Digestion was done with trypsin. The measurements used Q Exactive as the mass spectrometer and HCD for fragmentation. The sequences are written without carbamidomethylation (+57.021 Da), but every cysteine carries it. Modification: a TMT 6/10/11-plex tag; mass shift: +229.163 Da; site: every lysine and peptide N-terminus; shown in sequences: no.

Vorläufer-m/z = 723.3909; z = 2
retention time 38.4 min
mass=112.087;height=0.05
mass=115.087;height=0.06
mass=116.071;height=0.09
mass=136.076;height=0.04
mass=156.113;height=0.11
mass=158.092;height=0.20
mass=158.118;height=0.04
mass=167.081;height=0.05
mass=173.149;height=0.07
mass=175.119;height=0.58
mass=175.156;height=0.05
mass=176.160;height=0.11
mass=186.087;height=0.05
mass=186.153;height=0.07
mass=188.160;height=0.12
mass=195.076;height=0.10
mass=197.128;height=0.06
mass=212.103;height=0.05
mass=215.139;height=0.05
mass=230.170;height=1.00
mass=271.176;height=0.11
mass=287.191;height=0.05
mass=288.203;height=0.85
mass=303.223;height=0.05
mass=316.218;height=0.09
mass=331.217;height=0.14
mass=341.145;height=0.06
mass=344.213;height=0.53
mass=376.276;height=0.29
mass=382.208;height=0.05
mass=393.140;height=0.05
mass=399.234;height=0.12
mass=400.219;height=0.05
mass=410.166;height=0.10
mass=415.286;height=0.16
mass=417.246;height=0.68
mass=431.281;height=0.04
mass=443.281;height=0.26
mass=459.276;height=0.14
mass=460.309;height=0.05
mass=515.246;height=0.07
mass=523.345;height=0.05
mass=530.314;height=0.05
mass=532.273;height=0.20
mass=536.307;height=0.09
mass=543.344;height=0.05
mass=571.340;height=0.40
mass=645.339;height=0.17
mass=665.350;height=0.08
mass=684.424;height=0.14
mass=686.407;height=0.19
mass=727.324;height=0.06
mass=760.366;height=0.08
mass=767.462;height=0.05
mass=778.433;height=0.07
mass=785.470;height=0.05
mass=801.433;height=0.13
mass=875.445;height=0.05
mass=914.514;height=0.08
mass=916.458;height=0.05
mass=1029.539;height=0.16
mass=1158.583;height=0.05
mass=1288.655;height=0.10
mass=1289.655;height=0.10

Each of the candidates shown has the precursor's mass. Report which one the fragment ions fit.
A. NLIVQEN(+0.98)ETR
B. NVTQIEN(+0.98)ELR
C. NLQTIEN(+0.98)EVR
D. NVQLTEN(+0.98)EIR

D.

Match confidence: very high, 99%
Labelled peaks: y1 175.119; y2 288.203; y3 417.246; y4 532.273; y7 875.445; b1 344.213; b2 443.281; b3 571.340; b4 684.424; b5 785.470; b6 914.514; b7 1029.539; b8 1158.583; y1-NH3 158.092; y2-NH3 271.176; y3-H2O 399.234; y3-NH3 400.219; y4-NH3 515.246; b5-H2O 767.462; a1 316.218; a2 415.286; a3 543.344; internal LT-H2O 197.128; internal LT 215.139; Imm-R-NH3 112.087; intact tag 230.170